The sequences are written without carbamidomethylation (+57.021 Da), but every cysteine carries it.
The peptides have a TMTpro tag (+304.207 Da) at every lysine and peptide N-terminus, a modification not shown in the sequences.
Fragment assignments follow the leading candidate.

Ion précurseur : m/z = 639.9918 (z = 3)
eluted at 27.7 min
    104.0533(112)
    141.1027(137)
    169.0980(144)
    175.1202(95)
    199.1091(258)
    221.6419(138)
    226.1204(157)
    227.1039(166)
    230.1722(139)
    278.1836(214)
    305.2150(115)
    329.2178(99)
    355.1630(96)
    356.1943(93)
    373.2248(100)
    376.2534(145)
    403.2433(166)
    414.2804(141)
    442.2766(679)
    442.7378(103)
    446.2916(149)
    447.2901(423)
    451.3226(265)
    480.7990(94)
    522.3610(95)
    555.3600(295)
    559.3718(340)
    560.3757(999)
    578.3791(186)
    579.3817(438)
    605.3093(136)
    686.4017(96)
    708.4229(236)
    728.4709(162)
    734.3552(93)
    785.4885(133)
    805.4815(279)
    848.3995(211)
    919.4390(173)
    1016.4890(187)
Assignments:
175.1202 → y1+
373.2248 → y3+
605.3093 → y5+
734.3552 → y6+
848.3995 → y7+
919.4390 → y8+
1016.4890 → y9+
442.2766 → b1+
221.6419 → b1++
555.3600 → b2+
278.1836 → b2++
686.4017 → b3+
356.1943 → y3-NH3+
442.7378 → b5-H2O++
414.2804 → a1+
104.0533 → M immonium
305.2150 → tag ion
Likeliest peptide: HLMESPANEMTPTR
Match confidence: 99%
Chemical formula: C74[13C]7H133N21[15N]2O26S2 | Cleavages seen: 10 of 13 | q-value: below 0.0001 | Measured neutral mass: 1916.954 Da
Apparently also in the isolation window: AALPAGEGGSPEGAK, 3+, precursor 640.70. Ions: b2+ 447.2901, y1+ 451.3226, y2+ 522.3610, b3+ 560.3757, y3+ 579.3817, y4+ 708.4229, b5+ 728.4709, b6+ 785.4885, y5+ 805.4815

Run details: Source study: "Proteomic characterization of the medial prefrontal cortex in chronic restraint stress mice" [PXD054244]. The sample material stems from Mus musculus. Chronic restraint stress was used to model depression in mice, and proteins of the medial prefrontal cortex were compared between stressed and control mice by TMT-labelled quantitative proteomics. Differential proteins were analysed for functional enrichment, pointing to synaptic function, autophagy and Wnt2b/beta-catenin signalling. Recorded for this sample: material: medial prefrontal cortex. Proteins were proteolysed with trypsin. The mass spectrometer used for acquisition was Orbitrap Fusion Lumos.